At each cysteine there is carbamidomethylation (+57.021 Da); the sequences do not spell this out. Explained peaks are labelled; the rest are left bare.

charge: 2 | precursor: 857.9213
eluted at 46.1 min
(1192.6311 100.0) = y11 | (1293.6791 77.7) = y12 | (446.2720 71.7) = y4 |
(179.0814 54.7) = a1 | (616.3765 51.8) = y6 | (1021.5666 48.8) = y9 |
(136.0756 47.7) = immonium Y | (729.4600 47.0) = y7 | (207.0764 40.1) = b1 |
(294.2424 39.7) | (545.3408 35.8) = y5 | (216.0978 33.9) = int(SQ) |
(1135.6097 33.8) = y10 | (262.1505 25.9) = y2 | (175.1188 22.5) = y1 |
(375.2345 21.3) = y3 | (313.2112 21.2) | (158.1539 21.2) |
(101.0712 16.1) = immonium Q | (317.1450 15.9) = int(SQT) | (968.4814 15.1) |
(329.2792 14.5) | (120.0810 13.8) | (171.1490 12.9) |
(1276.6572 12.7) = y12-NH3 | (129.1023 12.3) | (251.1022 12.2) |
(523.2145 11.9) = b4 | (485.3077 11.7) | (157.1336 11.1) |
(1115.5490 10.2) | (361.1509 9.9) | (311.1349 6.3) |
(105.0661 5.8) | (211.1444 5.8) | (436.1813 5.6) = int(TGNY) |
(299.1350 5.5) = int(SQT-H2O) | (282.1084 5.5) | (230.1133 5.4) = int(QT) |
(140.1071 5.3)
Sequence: [Carbamyl]-YSQTGNYELAVALSR
Conf.: 75%

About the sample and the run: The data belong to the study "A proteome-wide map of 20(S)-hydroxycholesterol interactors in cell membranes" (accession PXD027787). The sample under study is from Mus musculus. Experimental condition: strain: NIH3T3; material: cell lysate; extract: biotinylated 20(S)-hydroxycholesterol probe pulldown. Digestion of the proteins employed trypsin. Fragmentation was carried out by HCD.